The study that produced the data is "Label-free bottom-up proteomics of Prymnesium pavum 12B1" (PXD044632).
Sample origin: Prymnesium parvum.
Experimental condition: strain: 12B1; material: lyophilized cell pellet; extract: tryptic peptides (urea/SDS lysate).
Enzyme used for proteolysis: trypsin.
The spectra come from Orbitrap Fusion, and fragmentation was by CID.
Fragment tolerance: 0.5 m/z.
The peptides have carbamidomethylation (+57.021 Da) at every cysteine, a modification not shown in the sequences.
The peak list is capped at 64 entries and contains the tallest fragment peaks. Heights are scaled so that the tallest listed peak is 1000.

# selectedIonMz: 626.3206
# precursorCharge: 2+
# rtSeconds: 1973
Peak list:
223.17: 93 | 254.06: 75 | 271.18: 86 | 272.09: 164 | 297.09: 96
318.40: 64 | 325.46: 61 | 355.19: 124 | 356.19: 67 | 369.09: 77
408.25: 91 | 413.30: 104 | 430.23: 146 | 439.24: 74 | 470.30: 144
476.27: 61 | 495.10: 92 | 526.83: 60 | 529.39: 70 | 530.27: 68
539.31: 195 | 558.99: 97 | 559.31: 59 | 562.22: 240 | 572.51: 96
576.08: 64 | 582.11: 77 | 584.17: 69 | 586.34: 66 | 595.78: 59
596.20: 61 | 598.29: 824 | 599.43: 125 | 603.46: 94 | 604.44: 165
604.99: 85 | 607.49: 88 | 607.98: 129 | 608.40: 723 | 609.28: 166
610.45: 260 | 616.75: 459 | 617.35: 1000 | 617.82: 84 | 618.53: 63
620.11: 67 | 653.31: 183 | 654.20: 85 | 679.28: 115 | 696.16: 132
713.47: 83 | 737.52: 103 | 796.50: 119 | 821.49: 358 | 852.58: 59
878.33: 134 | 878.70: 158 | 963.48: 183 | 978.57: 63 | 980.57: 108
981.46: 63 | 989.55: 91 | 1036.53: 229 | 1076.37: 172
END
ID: QAAANGEAPAVPR, confident
Modifications: none
Precursor error: -8.1 ppm
Matched intensity: 28%
Taxon: Prymnesium parvum
Measured neutral mass: 1250.627 Da
Residues whose order the peaks leave open: A4-N5, G6-E7, P9-V11, P12-R13
Fragment assignments: 271.18 = b_3 | 272.09 = y_2 | 439.24 = b_5-NH3 | 495.10 = b_6-H2O | 526.83 = y_11^2+ | 539.31 = y_5 | 562.22 = y_12^2+ | 610.45 = y_6 | 617.35 = prec-H2O^2+ | 713.47 = b_8 | 796.50 = y_8 | 963.48 = b_11-NH3 or y_10-H2O | 980.57 = b_11